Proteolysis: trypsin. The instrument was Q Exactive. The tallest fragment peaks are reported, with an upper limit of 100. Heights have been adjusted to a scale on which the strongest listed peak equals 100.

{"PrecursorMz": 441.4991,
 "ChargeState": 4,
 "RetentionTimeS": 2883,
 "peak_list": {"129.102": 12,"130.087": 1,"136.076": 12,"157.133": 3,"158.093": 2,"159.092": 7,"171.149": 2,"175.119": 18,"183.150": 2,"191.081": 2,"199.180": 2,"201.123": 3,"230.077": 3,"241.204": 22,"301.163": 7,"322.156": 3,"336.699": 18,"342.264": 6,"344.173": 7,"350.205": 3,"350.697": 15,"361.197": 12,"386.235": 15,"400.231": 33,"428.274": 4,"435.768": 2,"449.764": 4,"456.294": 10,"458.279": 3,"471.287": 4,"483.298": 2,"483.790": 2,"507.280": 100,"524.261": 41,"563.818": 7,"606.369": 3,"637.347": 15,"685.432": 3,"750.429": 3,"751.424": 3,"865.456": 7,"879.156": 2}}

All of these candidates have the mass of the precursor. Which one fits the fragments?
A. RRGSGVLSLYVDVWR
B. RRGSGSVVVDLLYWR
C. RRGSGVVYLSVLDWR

B
Count of matched b and y ions: 2 for A, 12 for B and 2 for C.

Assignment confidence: high
Marked peaks:
ion	m/z
b10^2	507.280
y3	524.261
b8^2	400.231
y1	175.119
y4	637.347
b7^2	350.697
immonium Y	136.076
y2	361.197
b11^2	563.818
y6	865.456
b6^2	301.163
immonium W	159.092
y2-NH3	344.173
b9^2	449.764
y5	750.429
y1-NH3	158.093